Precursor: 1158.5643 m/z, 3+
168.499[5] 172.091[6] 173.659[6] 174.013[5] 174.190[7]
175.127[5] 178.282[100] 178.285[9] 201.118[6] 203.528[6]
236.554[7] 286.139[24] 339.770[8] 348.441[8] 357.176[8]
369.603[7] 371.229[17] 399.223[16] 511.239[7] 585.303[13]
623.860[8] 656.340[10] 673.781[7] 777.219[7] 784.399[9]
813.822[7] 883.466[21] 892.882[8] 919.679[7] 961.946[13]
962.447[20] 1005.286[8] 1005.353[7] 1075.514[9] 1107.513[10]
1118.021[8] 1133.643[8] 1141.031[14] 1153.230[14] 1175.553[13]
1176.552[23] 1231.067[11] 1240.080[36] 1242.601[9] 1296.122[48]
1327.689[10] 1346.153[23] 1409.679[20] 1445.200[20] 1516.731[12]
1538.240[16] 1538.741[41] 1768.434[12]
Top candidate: VADIWAQVLQAEQVGAYDHFFDIGGHSLAGMK 0.90
Mods: none; Share of listed intensity explained: 45%; Backbone bonds with an ion: 10 of 31; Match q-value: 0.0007; Organism: Bacillus subtilis; Neutral mass: 3472.671 Da; Stretches of unproven order: V1-D3, L9-Q10, A11-E12, Q13-V14, G15-D18, H19-K32
Fragment annotation: {"286.139": "b3", "357.176": "internal EQV", "371.229": "a4", "399.223": "b4", "585.303": "b5", "656.340": "b6", "784.399": "b7", "883.466": "b8", "961.946": "y18 2+", "962.447": "y18 2+ isotope", "1075.514": "y20 2+", "1175.553": "y22 2+", "1231.067": "y23-NH3 2+", "1296.122": "y24 2+", "1409.679": "y26 2+", "1445.200": "y27 2+", "1516.731": "y14", "1538.240": "y28 2+", "1538.741": "y28 2+ isotope"}

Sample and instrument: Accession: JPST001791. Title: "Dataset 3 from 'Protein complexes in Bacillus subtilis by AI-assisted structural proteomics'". The analysed material came from Bacillus subtilis subsp. subtilis str. 168. In-cell crosslinking mass spectrometry with the cleavable crosslinker DSSO was used to map protein-protein interactions in Bacillus subtilis. For this dataset the soluble proteome of crosslinked cells was separated by protein size exclusion chromatography into pools, each digested, with crosslinked peptides enriched and fractionated by cation exchange and peptide size exclusion chromatography before LC-MS; results were used to validate AlphaFold-Multimer models. The digesting enzyme was trypsin. The instrument in this experiment was Orbitrap Fusion Lumos.